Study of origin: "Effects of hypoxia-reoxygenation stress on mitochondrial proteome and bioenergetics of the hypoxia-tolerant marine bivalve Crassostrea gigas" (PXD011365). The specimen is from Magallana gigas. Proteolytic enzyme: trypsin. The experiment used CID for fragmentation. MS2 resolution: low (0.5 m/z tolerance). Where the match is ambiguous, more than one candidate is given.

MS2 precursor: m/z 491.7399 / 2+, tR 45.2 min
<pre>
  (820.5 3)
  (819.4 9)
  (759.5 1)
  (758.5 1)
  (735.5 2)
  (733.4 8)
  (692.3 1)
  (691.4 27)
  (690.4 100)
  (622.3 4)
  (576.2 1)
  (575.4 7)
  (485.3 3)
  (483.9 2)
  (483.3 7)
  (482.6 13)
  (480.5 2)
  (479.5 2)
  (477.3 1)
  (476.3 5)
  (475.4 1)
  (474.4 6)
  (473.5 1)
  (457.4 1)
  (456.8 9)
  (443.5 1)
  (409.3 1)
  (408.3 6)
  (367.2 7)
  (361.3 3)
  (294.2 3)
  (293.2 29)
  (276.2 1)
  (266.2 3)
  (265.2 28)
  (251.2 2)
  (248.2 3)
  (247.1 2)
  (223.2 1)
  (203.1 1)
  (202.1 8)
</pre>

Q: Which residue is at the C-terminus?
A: K, that is, lysine.

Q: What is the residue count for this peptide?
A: The peptide has 8 residues.

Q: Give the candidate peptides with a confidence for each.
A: YEDVDITK (0.99)

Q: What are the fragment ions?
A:
ion	m/z
y2 +TK	248.2
y3 +I	361.3
y4 +D	476.3
y5 +V	575.4
y6 +D	690.4
y7 +E	819.4
b2 +YE	293.2
b3 +D	408.3
b5 +VD	622.3
b6 +I	735.5
a2	265.2
precursor-H2O++	482.6
b3 M+1	409.3
y4 M+1	477.3
y5 M+1	576.2
y6 M+1	691.4
y7 M+1	820.5